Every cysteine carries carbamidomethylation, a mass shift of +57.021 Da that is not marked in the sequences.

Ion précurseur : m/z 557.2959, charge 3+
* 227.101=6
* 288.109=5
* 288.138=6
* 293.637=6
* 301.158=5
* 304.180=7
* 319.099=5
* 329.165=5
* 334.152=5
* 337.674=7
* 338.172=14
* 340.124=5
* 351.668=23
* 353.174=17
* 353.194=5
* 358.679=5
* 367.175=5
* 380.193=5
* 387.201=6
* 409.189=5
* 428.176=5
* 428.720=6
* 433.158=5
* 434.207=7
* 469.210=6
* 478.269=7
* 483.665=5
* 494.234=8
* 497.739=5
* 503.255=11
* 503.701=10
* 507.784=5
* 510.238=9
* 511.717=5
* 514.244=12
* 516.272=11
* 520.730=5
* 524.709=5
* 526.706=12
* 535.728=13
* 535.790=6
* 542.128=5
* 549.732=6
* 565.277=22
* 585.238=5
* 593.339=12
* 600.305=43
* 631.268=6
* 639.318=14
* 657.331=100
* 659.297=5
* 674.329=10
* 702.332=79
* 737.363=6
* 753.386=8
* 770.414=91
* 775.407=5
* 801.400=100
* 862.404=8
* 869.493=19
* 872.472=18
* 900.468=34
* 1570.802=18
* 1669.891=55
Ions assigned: y4 503.255 | y5 600.305 | y6 657.331 | y6++ 329.165 | y7 770.414 | y8 869.493 | y15 1570.802 | b5 494.234 | b6 565.277 | b7 702.332 | b7++ 351.668 | b8 801.400 | b9 900.468 | b11++ 535.790 | y6-H2O 639.318 | y7-NH3 753.386 | a9 872.472 | PE internal 227.101
First choice: VGEHAAHVVLGPEAQR (confident)
PTMs: none
Chemical formula: C72H116N24O22
Matched intensity: 62%
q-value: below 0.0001
Order not fixed by the main ion series: G2-A5, E13-R16

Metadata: The specimen is from Caulobacter vibrioides NA1000. The study examines how Caulobacter vibrioides delivers copper to its aa3-type and cbb3-type cytochrome c oxidases, including the roles of the FixI ATPase, the PccA chaperone, CtaG and the outer membrane receptor TccA. Label-free proteomics compared whole-cell proteomes of wild type and Cu-trafficking or oxidase mutants, and of cells grown aerobically or microaerobically in PYE medium. Conditions of this sample: strain: NA1000; material: whole cells. Digestion protease: trypsin. These spectra were measured on timsTOF Pro.